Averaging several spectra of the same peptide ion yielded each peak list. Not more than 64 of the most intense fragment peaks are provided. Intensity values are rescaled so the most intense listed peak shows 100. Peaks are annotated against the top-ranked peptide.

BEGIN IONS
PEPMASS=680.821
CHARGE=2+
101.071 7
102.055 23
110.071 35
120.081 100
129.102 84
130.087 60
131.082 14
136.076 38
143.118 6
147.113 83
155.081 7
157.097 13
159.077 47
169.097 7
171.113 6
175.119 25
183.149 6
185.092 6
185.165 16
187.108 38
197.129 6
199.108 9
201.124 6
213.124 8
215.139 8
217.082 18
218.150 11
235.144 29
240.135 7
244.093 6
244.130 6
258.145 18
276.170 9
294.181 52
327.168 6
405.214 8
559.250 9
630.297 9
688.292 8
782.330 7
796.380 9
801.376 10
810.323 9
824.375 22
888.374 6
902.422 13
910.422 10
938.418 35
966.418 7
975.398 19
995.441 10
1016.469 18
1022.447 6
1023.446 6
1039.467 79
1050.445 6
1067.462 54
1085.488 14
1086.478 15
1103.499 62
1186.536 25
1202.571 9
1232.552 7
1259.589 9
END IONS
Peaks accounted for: {"Imm-F": 120.081, "y1-H2O": 129.102, "y1": 147.113, "a10": 1039.467, "y9": 1103.499, "y1-NH3": 130.087, "b10": 1067.462, "y2": 294.181, "b2": 159.077, "internal VS": 187.108, "b9": 938.418, "Imm-E": 102.055, "b8": 824.375, "y8": 1016.469, "b3": 258.145, "y9-NH3": 1086.478, "y9-H2O": 1085.488, "a2": 131.082, "internal GV": 157.097, "y7": 902.422, "a9": 910.422, "y6": 801.376, "y2-H2O": 276.170, "a8": 796.380, "y10": 1202.571, "y11++": 630.297, "y11": 1259.589, "y3-H2O": 405.214, "y5": 688.292, "internal TL": 215.139, "b3-H2O": 240.135, "internal VS-H2O": 169.097, "b10-NH3": 1050.445, "internal TL-H2O": 197.129, "internal NE": 244.093, "internal GVS": 244.130, "b4-H2O": 327.168}
First choice: TGVSNTLENEFK and a sodium ion in place of a proton (+21.982 Da), position not fixed by the fragments (99%)
Protein: Chaperone protein Skp (skp, P0AEU7); Residues: 40-51

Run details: Sample origin: Escherichia coli. The fragmentation method was HCD.